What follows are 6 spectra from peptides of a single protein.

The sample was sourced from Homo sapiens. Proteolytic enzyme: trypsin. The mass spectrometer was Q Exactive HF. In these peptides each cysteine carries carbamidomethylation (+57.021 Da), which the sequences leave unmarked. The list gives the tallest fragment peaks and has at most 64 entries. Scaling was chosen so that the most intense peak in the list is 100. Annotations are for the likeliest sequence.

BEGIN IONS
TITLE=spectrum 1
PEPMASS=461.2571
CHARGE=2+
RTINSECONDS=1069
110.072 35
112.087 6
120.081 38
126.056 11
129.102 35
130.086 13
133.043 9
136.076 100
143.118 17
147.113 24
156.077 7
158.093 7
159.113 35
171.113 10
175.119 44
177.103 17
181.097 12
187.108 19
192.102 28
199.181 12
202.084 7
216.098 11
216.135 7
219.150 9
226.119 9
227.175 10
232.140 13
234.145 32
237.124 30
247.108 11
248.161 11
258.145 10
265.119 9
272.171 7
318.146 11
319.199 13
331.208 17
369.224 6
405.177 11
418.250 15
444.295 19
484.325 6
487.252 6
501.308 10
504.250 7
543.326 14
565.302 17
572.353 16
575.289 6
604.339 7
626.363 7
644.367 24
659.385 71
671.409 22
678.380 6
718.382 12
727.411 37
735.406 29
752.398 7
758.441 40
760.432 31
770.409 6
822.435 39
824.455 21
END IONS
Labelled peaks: y1-H2O 129.102; y1-NH3 130.086; y1 147.113; a2 159.113; b2 187.108; a3 216.135; b3-H2O 226.119; y2 248.161; internal-SGL 258.145; y3 319.199; y5-CH4SO 501.308; b5 504.250; y5 565.302; y7-CH4SO 671.409; y6 678.380; y7-NH3 718.382; y7 735.406; y8-CH4SO 758.441; y8 822.435
Ranked matches:
1. VSGLM[Oxidation]VATK - 0.99

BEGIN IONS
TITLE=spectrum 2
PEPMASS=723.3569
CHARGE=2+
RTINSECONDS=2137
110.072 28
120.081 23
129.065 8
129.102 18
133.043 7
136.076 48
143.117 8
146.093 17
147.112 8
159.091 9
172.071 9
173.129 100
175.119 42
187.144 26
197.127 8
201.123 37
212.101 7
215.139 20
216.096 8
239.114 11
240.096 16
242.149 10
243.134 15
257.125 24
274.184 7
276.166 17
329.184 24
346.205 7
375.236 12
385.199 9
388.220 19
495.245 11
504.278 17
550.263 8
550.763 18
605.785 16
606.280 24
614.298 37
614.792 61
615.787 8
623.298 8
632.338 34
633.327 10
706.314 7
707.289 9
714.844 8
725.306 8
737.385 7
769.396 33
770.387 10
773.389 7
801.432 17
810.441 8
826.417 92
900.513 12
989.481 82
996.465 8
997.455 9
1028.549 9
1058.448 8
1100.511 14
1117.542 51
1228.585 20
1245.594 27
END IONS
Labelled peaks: immonium H 110.072; immonium Y 136.076; a2 173.129; y1 175.119; b2 201.123; internal-IQ 242.149; internal-QQ 257.125; y2 276.166; b3 329.184; y3 375.236; y6^2+ 385.199; y8^2+ 495.245; y4 504.278; y9-H2O^2+ 550.263; y9-NH3^2+ 550.763; y10-H2O^2+ 614.298; y10-NH3^2+ 614.792; y10^2+ 623.298; y5 632.338; parent-NH3^2+ 714.844; y6 769.396; y7 826.417; y8 989.481; y9-NH3 1100.511; y9 1117.542; y10-NH3 1228.585; y10 1245.594
Ranked matches:
1. SIQQYGHQEVTR - 0.90

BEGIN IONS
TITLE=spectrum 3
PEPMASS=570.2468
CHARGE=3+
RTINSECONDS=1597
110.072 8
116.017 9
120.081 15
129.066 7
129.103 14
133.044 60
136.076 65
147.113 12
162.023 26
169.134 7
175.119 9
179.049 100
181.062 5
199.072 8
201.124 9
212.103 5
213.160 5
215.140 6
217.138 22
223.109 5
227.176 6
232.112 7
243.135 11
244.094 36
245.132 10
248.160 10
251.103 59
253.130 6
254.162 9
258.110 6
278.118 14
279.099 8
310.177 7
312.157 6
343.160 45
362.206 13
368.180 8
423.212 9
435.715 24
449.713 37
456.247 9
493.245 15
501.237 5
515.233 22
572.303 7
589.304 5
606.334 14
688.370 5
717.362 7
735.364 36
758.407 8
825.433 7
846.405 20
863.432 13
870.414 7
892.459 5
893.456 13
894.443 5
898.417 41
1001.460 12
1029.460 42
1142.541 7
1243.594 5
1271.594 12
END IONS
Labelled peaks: immonium H 110.072; immonium C(cam) 133.044; immonium Y 136.076; y1 179.049; b2 254.162; y2 278.118; b7^2+ 368.180; b8^2+ 449.713; b9^2+ 515.233; b7 735.364; b8 898.417; a9 1001.460; b9 1029.460; b10 1142.541; a11 1243.594; b11 1271.594
Ranked matches:
1. RPHETGGYMLECVC - 0.99

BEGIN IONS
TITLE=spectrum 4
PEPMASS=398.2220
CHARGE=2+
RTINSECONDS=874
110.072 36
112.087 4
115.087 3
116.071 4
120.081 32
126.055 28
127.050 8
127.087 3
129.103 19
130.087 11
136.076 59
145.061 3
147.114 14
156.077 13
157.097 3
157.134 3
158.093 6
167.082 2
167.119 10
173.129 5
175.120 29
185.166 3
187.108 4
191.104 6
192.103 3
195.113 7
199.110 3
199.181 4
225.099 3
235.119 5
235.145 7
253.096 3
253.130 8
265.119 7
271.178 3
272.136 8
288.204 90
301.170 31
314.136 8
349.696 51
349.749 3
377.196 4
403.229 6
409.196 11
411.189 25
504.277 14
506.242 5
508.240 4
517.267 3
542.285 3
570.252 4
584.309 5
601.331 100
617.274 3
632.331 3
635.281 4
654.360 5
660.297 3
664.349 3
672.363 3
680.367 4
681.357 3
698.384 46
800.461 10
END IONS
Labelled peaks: immonium R-NH3 112.087; y1-NH3 158.093; a2 167.119; y1 175.120; b2 195.113; internal-PT 199.110; y2-NH3 271.178; y2 288.204; y5^2+ 301.170; internal-PTD 314.136; y6^2+ 349.696; y3 403.229; internal-PPTD 411.189; y4 504.277; b5 508.240; y5-NH3 584.309; y5 601.331; y6-H2O 680.367; y6-NH3 681.357; y6 698.384
Ranked matches:
1. PPPTDLR - 0.99

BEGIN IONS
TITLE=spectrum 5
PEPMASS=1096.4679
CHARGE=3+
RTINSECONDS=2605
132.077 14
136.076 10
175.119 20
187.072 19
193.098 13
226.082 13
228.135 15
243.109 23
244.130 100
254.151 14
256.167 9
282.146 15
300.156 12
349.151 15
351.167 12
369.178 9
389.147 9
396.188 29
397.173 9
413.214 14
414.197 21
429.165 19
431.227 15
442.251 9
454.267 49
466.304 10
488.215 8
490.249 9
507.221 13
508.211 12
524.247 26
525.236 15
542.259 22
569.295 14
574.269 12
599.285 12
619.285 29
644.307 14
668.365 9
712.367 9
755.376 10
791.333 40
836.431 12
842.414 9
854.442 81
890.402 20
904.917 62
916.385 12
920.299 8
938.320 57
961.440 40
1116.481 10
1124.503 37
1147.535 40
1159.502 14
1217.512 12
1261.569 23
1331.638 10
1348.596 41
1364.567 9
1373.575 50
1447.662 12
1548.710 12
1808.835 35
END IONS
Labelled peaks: immonium Y 136.076; y1 175.119; b2 187.072; internal-LN 228.135; internal-NQ 243.109; b3-H2O 282.146; b3 300.156; b4-H2O 396.188; b4-NH3 397.173; internal-GLNQ 413.214; b4 414.197; internal-PTDD 429.165; b5-H2O 524.247; b5-NH3 525.236; b5 542.259; y4 619.285; y6 791.333; y7 890.402; y15^2+ 904.917; y8 961.440; y9 1124.503; y19^2+ 1159.502; y10 1261.569; y11 1348.596; y23^2+ 1373.575; y12 1447.662; y13 1548.710; y15 1808.835
Ranked matches:
1. EGLNQPTDDSCFDPYTVSHYAVGDEWER - 0.99

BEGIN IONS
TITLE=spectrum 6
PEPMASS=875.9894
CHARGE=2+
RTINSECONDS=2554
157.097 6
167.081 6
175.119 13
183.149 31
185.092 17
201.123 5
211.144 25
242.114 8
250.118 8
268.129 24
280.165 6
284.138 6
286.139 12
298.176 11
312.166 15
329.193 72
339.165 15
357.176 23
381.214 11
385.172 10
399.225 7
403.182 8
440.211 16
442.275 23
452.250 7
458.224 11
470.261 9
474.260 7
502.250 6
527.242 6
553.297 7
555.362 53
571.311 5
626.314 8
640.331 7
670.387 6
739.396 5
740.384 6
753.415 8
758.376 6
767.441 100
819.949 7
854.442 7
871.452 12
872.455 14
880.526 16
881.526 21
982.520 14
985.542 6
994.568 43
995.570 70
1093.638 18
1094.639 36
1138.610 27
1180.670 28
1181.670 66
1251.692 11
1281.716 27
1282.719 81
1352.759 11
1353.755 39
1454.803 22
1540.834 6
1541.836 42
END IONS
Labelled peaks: internal-PS-CO 157.097; internal-PS-H2O 167.081; y1 175.119; a2 183.149; internal-PS 185.092; b2 211.144; internal-PST-H2O 268.129; b3-H2O 280.165; internal-PST 286.139; b3 298.176; y3-NH3 312.166; y3 329.193; internal-PSTA 357.176; b4-H2O 381.214; b4 399.225; internal-NIPD 440.211; y4 442.275; b5-H2O 452.250; internal-PSTAT 458.224; b5 470.261; b6-H2O 553.297; y5 555.362; b6 571.311; b7-H2O 640.331; y6 670.387; b8-H2O 739.396; y7 767.441; b9 871.452; y8 880.526; y9 994.568; y10 1093.638; y11 1180.670; y12 1281.716; y13 1352.759; y15 1540.834
Ranked matches:
1. LPSTATSVNIPDLLPGR - 0.99

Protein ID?
Fibronectin (FN1, P02751).